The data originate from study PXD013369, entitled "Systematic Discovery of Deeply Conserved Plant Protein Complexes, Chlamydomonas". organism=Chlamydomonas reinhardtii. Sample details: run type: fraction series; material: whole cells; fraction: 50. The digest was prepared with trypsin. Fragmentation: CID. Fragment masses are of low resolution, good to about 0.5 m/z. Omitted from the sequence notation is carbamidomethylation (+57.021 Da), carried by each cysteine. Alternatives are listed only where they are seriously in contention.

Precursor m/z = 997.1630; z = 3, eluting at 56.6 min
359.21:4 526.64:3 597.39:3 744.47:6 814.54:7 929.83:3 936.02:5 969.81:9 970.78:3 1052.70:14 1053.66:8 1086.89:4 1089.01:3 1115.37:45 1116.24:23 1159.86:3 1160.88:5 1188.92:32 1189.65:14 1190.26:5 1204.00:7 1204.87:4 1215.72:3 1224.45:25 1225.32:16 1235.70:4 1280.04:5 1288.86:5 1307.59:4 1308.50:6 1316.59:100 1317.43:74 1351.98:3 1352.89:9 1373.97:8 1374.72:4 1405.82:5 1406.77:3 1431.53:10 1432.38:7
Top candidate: KDDPQSFNLRPELSFYPQFMFNLR
Assignment confidence: 0.90
Chemical formula: C138H201N35O38S
Calculated monoisotopic mass: 2988.4592 Da
Mass error: +2.6 ppm
Explained intensity: 33%
Bonds covered: 7 of 23
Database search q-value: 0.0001
Protein match: Protein transport protein SEC23 (CHLRE_03g180850v5, A8JH39)
Protein's organism: Chlamydomonas reinhardtii
Residues whose order the peaks leave open: P4-F7, N8-F15, P17-N22, L23-R24
Fragment assignments:
mz,ion
1316.59,y21++
1052.70,y8
1431.53,y23++
969.81,b16++
1053.66,y8 isotope
1373.97,y22++
1086.89,y17++
359.21,b3
1215.72,y9
1351.98,b22++